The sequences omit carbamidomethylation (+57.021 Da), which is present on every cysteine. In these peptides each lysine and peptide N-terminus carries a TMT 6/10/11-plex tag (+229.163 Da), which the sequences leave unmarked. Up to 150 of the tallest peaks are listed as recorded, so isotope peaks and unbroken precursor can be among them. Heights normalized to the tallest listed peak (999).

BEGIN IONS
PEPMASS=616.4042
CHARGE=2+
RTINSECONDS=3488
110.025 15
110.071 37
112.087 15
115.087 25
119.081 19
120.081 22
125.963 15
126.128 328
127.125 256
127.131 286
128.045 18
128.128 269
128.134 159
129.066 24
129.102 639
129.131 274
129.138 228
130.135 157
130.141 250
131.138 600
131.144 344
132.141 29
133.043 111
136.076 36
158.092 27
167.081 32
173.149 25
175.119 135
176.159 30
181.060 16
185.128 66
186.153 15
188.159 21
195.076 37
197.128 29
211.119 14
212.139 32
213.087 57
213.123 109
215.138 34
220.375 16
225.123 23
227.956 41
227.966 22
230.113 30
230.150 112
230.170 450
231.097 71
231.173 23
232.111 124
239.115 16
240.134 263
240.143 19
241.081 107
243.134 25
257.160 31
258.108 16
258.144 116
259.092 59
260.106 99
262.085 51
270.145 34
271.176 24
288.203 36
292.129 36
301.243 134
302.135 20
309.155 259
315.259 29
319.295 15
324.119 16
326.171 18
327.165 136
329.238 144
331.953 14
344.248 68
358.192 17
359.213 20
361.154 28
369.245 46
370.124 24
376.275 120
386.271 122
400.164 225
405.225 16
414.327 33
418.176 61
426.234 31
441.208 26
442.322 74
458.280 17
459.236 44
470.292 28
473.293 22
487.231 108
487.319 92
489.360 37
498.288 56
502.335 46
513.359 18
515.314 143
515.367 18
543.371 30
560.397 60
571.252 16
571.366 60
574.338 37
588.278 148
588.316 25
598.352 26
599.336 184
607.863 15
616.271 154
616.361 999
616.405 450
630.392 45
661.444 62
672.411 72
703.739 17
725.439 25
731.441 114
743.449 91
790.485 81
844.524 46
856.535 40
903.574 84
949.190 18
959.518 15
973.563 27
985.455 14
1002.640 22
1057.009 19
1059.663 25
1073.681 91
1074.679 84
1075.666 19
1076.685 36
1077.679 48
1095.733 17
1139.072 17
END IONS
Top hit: VIETAIK 99%
Modified residues: only the fixed ones
Chemical formula: C51[13C]8H104N10[15N]2O15
Monoisotopic mass: 1230.7953 Da
Precursor mass error: -1.2 ppm
Intensity explained: 43%
Cleavages seen: 6 of 6
Source protein: Peroxisomal multifunctional enzyme type 2 (Mfe2, Q9VXJ0)
Protein positions: 85-91
Measured neutral mass: 1230.794 Da
Residues the ladder does not order: none
Peaks accounted for: 131.138 is tag reporter, 616.405 is precursor 2+, 230.170 is whole tag, 131.144 is tag reporter, 126.128 is tag reporter, 127.131 is tag reporter, 129.131 is tag reporter, 128.128 is tag reporter, 127.125 is tag reporter, 130.141 is tag reporter, 129.138 is tag reporter, 128.134 is tag reporter, 130.135 is tag reporter, 329.238 is b1, 301.243 is a1, 376.275 is y1, 743.449 is b5, 903.574 is y6, 790.485 is y5, 442.322 is b2, 672.411 is b4, 661.444 is y4, 560.397 is y3, 571.366 is b3, 856.535 is b6, 489.360 is y2, 414.327 is a2, 543.371 is a3, 132.141 is tag reporter isotope, 725.439 is b5-H2O, 231.173 is whole tag isotope

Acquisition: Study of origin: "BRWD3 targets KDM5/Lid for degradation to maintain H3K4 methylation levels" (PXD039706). Taxonomy: Drosophila melanogaster. Proteolysis: trypsin. Spectra from Orbitrap Fusion, fragmentation method HCD.